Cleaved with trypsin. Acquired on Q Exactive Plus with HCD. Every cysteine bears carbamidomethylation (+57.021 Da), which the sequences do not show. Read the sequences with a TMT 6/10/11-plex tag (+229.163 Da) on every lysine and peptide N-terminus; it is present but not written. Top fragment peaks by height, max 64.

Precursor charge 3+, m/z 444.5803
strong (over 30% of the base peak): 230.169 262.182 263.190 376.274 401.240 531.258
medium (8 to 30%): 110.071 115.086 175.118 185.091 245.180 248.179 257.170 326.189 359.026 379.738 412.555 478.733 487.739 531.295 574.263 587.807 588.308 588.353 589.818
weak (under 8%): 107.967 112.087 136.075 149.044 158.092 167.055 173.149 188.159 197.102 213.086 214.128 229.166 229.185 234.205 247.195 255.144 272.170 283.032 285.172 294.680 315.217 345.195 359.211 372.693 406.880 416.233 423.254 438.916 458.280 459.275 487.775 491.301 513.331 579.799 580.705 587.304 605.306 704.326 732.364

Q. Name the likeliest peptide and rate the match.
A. {"DADGRPDK": "confident, 99%"}

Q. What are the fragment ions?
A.
112.09 → imm R-NH3
230.17 → whole tag
294.68 → y3²⁺
345.20 → b1
372.69 → b5²⁺
376.27 → y1
401.24 → y5²⁺
416.23 → b2
478.73 → b7²⁺
491.30 → y2
531.26 → b3
588.35 → y3